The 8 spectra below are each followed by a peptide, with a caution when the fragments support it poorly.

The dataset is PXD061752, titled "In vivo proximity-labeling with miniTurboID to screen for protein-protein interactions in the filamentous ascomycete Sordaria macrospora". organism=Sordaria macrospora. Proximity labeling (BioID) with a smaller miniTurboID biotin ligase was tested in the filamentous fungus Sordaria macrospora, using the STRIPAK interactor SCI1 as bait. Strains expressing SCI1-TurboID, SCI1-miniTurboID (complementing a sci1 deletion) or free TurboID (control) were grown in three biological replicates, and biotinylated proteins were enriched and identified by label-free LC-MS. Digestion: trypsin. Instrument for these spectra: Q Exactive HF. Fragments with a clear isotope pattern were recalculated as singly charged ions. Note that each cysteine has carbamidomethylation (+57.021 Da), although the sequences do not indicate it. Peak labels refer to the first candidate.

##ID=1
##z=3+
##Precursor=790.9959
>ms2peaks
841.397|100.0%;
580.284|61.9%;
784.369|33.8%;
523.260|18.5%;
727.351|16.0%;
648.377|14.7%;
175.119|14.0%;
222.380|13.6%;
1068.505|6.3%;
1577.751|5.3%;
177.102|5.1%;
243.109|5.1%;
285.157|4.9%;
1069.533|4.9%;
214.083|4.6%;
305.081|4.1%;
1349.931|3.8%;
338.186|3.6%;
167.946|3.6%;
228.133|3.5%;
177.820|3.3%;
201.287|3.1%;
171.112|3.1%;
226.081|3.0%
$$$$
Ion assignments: none made
Matches: unassigned

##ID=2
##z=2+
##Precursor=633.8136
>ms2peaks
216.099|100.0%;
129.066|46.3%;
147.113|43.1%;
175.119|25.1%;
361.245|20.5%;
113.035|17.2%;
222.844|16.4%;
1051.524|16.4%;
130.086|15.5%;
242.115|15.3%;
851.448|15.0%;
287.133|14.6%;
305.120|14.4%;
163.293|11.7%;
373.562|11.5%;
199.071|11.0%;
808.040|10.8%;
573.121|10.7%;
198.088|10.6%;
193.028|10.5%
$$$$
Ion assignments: none made
Matches: no confident match

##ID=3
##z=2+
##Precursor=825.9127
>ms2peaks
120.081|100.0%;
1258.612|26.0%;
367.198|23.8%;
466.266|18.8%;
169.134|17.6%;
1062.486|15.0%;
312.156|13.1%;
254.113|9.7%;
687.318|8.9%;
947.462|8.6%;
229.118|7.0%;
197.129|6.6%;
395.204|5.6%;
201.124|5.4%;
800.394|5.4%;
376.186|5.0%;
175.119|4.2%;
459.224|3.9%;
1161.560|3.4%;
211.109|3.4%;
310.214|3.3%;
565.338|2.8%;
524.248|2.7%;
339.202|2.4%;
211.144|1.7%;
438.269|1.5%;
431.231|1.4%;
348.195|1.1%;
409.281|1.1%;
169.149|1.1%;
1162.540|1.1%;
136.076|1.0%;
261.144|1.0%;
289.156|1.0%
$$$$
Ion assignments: none made
Matches: no peptide assigned

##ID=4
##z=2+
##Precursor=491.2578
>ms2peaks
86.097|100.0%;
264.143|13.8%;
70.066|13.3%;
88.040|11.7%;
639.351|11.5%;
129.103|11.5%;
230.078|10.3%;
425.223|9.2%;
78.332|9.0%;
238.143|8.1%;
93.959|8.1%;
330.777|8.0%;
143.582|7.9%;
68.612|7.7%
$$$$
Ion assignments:
| m/z | ion |
|---|---|
| 86.097 | L/I immonium |
| 88.040 | D immonium |
| 639.351 | y5 |
| 129.103 | y1-18 |
| 230.078 | b2 |
| 425.223 | y3 |
Matches:
  NDIITFMK, 65%

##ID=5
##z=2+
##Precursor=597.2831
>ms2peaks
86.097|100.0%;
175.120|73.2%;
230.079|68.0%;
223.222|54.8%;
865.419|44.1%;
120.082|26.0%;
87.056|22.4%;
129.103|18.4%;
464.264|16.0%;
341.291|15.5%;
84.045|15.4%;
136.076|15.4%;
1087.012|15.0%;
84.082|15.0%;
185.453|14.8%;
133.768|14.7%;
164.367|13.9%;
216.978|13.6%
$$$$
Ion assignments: none made
Matches: unassigned

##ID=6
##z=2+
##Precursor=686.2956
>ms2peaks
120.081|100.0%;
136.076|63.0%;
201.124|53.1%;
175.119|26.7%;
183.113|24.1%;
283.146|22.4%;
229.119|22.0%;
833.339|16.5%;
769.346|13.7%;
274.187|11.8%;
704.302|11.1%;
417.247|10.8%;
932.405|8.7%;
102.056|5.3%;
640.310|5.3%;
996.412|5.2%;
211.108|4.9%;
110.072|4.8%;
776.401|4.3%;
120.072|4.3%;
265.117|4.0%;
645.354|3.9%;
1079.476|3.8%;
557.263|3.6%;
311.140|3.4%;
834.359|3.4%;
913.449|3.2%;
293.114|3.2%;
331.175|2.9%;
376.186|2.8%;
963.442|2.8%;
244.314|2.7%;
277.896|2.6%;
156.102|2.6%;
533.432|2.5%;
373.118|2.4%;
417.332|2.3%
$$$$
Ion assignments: none made
Matches: not identified

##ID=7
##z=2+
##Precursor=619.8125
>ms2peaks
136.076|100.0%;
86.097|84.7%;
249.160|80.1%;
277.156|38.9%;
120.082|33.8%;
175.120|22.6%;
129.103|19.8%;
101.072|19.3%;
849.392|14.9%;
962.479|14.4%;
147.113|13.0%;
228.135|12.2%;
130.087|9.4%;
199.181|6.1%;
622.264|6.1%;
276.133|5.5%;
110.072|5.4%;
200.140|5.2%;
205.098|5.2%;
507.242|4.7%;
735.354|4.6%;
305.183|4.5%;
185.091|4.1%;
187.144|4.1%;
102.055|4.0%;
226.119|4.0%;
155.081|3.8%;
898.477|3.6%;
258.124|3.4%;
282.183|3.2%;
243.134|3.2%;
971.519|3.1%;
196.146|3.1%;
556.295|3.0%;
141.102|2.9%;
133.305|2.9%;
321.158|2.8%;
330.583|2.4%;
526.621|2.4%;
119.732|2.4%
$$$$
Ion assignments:
| m/z | ion |
|---|---|
| 136.076 | Y immonium |
| 86.097 | L/I immonium |
| 249.160 | a2 |
| 277.156 | b2 |
| 129.103 | y1-18 |
| 849.392 | y8 |
| 962.479 | y9 |
| 147.113 | y1 |
| 228.135 | internal LN |
| 130.087 | y1-17 |
| 622.264 | y6 |
| 200.140 | y2-18 |
| 507.242 | y5 |
| 735.354 | y7 |
| 305.183 | y3 |
Matches:
  YLLNLDSDSAK, 90%
PTMs: none; Precursor mass error: -6.9 ppm; Explained intensity: 73%; Organism: Sordaria macrospora

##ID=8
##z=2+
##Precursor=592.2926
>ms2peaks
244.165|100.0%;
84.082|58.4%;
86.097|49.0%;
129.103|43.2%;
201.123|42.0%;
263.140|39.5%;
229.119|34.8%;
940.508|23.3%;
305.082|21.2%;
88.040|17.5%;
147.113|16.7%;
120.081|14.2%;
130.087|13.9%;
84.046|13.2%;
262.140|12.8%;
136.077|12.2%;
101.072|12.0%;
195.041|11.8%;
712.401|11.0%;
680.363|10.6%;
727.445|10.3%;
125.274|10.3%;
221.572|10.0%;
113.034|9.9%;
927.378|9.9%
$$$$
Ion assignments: none made
Matches: not identified